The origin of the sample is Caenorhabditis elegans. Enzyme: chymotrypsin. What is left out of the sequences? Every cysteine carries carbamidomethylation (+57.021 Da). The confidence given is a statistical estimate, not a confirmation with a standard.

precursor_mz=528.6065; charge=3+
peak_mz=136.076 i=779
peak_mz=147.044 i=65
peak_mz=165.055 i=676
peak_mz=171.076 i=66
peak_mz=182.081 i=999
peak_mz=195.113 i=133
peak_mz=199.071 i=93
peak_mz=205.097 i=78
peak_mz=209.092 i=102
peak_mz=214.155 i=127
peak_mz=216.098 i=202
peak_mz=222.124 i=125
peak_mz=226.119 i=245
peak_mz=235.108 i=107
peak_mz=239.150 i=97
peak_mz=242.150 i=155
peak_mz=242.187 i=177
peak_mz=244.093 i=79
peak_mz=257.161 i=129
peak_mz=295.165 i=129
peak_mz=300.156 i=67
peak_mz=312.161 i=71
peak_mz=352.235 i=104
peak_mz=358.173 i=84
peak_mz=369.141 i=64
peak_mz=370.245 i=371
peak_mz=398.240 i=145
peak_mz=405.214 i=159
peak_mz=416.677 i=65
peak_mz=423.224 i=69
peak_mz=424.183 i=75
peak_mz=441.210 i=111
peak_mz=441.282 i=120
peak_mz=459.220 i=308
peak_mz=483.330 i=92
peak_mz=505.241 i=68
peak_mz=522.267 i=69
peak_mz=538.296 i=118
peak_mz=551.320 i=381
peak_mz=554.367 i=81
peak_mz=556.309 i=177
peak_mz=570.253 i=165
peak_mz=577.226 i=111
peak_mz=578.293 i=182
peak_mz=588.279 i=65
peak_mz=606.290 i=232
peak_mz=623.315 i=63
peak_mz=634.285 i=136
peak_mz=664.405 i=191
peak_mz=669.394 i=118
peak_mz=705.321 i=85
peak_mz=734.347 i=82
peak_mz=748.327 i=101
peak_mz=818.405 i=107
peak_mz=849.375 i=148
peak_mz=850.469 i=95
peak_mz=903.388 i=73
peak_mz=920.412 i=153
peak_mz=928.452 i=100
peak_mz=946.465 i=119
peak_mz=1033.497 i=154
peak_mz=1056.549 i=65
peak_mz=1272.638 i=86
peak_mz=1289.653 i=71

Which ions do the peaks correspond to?
136.08 [immonium Y] | 182.08 [y1] | 199.07 [b2-NH3] | 214.16 [QL-CO internal] | 216.10 [b2] | 242.15 [QL internal] | 242.19 [IK internal] | 244.09 [QD internal] | 257.16 [KQ internal] | 295.17 [y2] | 300.16 [DAI internal] | 358.17 [NKD internal] | 370.25 [IKQ internal] | 405.21 [y3-H2O] | 416.68 [b7-NH3++] | 423.22 [y3] | 441.21 [b4-H2O] | 441.28 [AIKQ internal] | 459.22 [b4] | 483.33 [IKQL internal] | 505.24 [NKDF internal] | 551.32 [y4] | 578.29 [a5] | 588.28 [b5-H2O] | 606.29 [b5] | 664.41 [y5] | 734.35 [b6] | 849.38 [b7] | 850.47 [y7] | 903.39 [b8-NH3] | 920.41 [b8] | 1033.50 [b9] | 1289.65 [b11]

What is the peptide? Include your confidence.
TNKDFQDAIKQLY 99%

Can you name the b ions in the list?
b2, b4, b5, b6, b7, b8, b9 and b11.

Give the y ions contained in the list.
y1, y2, y3, y4, y5 and y7.

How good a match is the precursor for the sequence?
The calculated m/z comes out at 528.6070, for an error of -0.9 ppm.

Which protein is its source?
Peptidase M3A/M3B catalytic domain-containing protein (eelo-2, O62512), residues 179 to 191.